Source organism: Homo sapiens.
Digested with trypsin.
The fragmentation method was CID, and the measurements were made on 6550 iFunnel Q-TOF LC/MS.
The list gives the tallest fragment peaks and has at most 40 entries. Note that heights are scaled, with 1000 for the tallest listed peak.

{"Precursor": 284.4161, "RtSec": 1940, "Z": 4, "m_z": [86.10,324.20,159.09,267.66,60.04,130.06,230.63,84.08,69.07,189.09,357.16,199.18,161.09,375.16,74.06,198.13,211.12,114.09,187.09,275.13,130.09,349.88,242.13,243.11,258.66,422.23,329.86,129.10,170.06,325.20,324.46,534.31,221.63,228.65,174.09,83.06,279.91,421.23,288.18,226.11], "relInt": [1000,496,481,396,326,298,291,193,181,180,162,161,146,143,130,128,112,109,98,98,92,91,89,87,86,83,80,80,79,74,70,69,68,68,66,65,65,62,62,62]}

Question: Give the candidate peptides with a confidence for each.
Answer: {"STWLILHHK": "99%"}

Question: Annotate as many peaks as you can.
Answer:
a1+	60.04
y1++	74.06
K-NH3 immonium	84.08
L/I immonium	86.10
y1-H2O+	129.10
y1-NH3+	130.09
W immonium	159.09
a2+	161.09
b2+	189.09
y3++	211.12
y4++	267.66
parent-H2O++++	279.91
y5++	324.20
y8+++	349.88
b3-H2O+	357.16
b3+	375.16
y3+	421.23
y4+	534.31